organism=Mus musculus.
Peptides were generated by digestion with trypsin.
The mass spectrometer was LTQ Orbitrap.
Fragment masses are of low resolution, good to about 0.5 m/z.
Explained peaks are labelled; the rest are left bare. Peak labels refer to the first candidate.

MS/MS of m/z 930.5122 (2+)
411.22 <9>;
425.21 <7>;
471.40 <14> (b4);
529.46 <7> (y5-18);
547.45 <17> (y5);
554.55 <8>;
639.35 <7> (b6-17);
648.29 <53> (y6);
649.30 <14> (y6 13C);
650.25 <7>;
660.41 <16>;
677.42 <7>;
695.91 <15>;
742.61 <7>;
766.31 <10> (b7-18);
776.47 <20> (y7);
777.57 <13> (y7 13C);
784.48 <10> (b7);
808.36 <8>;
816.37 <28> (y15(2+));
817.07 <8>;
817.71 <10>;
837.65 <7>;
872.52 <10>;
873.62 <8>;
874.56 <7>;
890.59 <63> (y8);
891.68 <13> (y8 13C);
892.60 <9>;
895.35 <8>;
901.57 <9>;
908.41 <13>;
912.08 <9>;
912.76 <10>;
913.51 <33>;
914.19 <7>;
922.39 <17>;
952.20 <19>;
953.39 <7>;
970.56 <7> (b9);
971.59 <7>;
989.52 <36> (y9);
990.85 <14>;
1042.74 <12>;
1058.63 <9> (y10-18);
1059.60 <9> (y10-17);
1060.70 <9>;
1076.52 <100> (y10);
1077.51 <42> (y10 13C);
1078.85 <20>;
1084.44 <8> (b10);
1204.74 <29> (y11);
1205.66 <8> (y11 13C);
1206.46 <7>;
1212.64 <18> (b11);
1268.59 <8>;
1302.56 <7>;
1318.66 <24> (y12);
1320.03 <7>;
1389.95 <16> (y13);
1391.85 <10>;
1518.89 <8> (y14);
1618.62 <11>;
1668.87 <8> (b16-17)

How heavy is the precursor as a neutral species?
Subtract 1.00728 from the m/z and multiply the result by 2: 1859.010 Da.

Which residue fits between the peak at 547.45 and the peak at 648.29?
Gap: 100.84 | Match: threonine (T) | Residue mass: 101.05

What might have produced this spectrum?
VEIEANKSVNKTTGLTR
Confidence: very strong

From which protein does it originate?
PDZ domain-containing protein 8 (Pdzd8, B9EJ80), residues 913 to 929.